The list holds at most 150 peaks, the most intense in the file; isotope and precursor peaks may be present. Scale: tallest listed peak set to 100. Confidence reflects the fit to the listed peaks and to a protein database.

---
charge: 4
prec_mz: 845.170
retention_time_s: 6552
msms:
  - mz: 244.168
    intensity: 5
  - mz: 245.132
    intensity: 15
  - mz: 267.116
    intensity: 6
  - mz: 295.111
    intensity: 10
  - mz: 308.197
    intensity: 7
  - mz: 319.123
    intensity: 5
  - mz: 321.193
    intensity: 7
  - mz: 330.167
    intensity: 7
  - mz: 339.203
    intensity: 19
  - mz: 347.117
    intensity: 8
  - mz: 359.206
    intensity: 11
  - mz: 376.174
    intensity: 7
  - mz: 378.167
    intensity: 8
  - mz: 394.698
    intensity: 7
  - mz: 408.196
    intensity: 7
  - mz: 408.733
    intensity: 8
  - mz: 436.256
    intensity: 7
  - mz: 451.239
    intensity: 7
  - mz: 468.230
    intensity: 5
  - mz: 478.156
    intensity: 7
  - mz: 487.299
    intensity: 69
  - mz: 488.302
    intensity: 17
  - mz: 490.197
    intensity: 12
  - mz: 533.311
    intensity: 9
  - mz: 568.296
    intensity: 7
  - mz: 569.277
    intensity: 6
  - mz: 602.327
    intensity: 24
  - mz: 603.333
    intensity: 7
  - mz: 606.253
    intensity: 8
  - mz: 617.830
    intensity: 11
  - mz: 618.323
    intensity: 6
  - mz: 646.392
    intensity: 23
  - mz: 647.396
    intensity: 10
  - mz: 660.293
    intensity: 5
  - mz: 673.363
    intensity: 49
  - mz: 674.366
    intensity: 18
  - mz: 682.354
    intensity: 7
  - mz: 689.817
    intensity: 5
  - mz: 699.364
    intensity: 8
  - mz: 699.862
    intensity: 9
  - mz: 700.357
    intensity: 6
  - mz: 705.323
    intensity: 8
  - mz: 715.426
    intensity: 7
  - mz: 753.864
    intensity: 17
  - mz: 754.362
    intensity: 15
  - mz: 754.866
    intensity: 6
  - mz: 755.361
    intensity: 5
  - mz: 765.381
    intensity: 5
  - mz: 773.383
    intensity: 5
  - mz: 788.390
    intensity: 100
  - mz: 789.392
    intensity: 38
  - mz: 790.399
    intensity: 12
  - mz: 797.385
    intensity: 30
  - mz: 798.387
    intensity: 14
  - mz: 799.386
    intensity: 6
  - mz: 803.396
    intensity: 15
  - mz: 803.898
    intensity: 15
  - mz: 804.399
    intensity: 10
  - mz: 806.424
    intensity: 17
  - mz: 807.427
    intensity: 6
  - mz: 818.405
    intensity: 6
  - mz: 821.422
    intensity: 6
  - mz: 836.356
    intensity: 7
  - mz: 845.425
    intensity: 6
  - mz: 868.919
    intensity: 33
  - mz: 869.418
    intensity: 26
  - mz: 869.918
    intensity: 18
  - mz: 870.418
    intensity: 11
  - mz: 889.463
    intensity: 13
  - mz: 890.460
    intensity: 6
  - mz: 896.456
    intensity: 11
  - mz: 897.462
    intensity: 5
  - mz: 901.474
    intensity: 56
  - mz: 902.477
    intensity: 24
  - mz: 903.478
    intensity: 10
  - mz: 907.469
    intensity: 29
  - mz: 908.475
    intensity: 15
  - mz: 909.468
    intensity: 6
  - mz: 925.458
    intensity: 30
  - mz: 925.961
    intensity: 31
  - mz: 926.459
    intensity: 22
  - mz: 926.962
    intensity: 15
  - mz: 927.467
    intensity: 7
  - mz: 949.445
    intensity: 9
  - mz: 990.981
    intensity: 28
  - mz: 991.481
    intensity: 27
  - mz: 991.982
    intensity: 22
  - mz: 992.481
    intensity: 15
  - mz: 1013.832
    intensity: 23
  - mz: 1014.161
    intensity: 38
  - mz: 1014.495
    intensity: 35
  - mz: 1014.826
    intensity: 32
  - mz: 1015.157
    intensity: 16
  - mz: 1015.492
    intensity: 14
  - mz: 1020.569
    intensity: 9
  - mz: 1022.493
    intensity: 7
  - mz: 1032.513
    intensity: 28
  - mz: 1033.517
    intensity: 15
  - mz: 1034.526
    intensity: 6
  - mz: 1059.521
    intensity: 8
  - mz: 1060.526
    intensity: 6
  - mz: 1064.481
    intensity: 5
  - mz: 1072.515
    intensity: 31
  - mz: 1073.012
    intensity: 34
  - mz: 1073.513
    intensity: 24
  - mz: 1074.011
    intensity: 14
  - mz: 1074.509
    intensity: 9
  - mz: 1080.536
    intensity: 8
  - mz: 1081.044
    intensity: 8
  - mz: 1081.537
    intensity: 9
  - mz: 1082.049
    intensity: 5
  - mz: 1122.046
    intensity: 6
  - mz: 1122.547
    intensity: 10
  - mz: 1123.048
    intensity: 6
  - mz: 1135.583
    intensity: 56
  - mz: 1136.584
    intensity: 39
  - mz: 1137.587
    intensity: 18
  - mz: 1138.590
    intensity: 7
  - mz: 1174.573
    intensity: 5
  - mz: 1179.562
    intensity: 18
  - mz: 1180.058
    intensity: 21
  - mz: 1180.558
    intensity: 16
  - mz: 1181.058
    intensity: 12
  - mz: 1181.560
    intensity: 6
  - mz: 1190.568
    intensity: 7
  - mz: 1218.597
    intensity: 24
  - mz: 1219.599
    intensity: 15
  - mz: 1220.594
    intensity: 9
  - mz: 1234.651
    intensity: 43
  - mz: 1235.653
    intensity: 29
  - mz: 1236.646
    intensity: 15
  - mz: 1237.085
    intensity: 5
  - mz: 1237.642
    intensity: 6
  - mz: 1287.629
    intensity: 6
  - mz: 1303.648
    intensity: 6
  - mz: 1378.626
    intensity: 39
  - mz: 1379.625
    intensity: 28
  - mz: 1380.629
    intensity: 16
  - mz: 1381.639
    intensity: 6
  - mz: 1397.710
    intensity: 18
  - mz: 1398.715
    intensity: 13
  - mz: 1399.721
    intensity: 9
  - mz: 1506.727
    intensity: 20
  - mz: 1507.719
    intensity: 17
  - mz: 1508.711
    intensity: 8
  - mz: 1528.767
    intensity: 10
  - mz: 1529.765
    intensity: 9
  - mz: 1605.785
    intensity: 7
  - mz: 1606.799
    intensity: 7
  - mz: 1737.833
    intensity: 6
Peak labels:
244.168	y2
245.132	internal-MI
267.116	internal-YM-CO
295.111	internal-YM
308.197	internal-PPI
319.123	internal-C[Carbamidomethyl]W-CO
321.193	b3-H2O
330.167	internal-TID
339.203	b3
347.117	internal-C[Carbamidomethyl]W
376.174	internal-MIM
378.167	internal-DVY
394.698	y7++
408.196	internal-YMI
436.256	b4
451.239	y8++
468.230	internal-PPIC[Carbamidomethyl]
478.156	internal-C[Carbamidomethyl]WM
487.299	y4
488.302	y4 isotope
490.197	internal-C[Carbamidomethyl]TID
533.311	b5
569.277	internal-PPIC[Carbamidomethyl]T
602.327	y5
603.333	y5 isotope
606.253	internal-KC[Carbamidomethyl]WM
646.392	b6
647.396	b6 isotope
673.363	y6
674.366	y6 isotope
689.817	y11++
753.864	y12++
754.362	y12++ isotope
754.866	y12++ 2nd isotope
755.361	y12++ 3rd isotope
788.390	y7
789.392	y7 isotope
790.399	y7 2nd isotope
803.396	y13++
803.898	y13++ isotope
804.399	y13++ 2nd isotope
806.424	b7
807.427	b7 isotope
868.919	y14++
869.418	y14++ isotope
869.918	y14++ 2nd isotope
870.418	y14++ 3rd isotope
889.463	b8-H2O
890.460	b8-H2O isotope
901.474	y8
902.477	y8 isotope
903.478	y8 2nd isotope
907.469	b8
908.475	b8 isotope
925.458	y15++
925.961	y15++ isotope
926.459	y15++ 2nd isotope
926.962	y15++ 3rd isotope
990.981	y16++
991.481	y16++ isotope
991.982	y16++ 2nd isotope
992.481	y16++ 3rd isotope
1013.832	y25+++
1014.161	y25+++ isotope
1014.495	y25+++ 2nd isotope
1014.826	y25+++ 3rd isotope
1032.513	y9
1033.517	y9 isotope
1034.526	y9 2nd isotope
1072.515	y17++
1073.012	y17++ isotope
1073.513	y17++ 2nd isotope
1074.011	y17++ 3rd isotope
1080.536	b18++
1081.044	b18++ isotope
1081.537	b18++ 2nd isotope
1135.583	b10
1136.584	b10 isotope
1137.587	b10 2nd isotope
1138.590	b10 3rd isotope
1179.562	y19++
1180.058	y19++ isotope
1180.558	y19++ 2nd isotope
1181.058	y19++ 3rd isotope
1218.597	y10
1219.599	y10 isotope
1220.594	y10 2nd isotope
1234.651	b11
1235.653	b11 isotope
1236.646	b11 2nd isotope
1237.642	b11 3rd isotope
1378.626	y11
1379.625	y11 isotope
1380.629	y11 2nd isotope
1381.639	y11 3rd isotope
1397.710	b12
1398.715	b12 isotope
1399.721	b12 2nd isotope
1506.727	y12
1507.719	y12 isotope
1508.711	y12 2nd isotope
1528.767	b13
1529.765	b13 isotope
1605.785	y13
1606.799	y13 isotope
Peptide candidates:
* LPQPPIC[Carbamidomethyl]TIDVYMIMVKC[Carbamidomethyl]WMIDADSRPK | about even, 50%
* PLQPPIC[Carbamidomethyl]TIDVYMIMVKC[Carbamidomethyl]WMIDADSRPK | about even, 45%

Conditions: This one is from Homo sapiens. Experimental condition: material: cells; genotype: EGFR Y998A; extract: EGFR immunoprecipitate; method: AP-MS, Q Exactive. Peptides were produced with trypsin as the protease. Fragmentation type: HCD.